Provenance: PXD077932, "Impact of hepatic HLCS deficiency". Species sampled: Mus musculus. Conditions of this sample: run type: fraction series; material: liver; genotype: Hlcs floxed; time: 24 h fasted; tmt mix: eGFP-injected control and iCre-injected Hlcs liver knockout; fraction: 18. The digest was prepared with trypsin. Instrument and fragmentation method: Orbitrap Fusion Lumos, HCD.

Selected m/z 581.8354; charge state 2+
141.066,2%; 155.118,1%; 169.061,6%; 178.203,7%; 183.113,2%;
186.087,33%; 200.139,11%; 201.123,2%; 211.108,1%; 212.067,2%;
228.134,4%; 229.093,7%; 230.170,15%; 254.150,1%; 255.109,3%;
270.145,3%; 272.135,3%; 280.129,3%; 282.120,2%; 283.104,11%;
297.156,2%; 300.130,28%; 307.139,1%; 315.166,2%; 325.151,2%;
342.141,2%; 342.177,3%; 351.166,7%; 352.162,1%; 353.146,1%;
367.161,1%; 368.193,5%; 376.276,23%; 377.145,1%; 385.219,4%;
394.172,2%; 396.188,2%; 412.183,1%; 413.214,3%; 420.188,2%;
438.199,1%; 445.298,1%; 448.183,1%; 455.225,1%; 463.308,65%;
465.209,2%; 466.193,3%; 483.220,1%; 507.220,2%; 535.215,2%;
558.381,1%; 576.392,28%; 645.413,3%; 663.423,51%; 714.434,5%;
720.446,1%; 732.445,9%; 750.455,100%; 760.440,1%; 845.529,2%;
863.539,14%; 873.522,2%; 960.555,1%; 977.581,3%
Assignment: ANNLSSLSK(tmt) (99%)
Mods: a TMT 6/10/11-plex tag on K9 | Elemental formula: C46[13C]4H88N13[15N]O17 | Monoisotopic mass: 1161.6556 Da | Mass error: +0.5 ppm | Matched intensity: 86% | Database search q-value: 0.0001 | Protein: Vesicle-trafficking protein SEC22b (Sec22b, O08547) | Measured neutral mass: 1161.656 Da | Residues whose order the peaks leave open: A1-N2
Annotated peaks: y1 +K(tmt) = 376.276, y2 +S = 463.308, y3 +L = 576.392, y4 +S = 663.423, y5 +S = 750.455, y6 +L = 863.539, y7 +N = 977.581, b2 +AN = 186.087, b3 +N = 300.130, b4 +L = 413.214, y2-H2O = 445.298, y3-H2O = 558.381, y4-H2O = 645.413, y5-H2O = 732.445, y6-H2O = 845.529, y7-NH3 = 960.555, b2-NH3 = 169.061, b3-H2O = 282.120, b3-NH3 = 283.104, b4-NH3 = 396.188, b5-NH3 = 483.220, a3 = 272.135, a4 = 385.219, internal LS-H2O = 183.113, internal NL-CO = 200.139, internal LS = 201.123, internal NL = 228.134, internal NN = 229.093, internal NLS-H2O = 297.156, internal NLS = 315.166, internal NNL = 342.177, intact tag = 230.170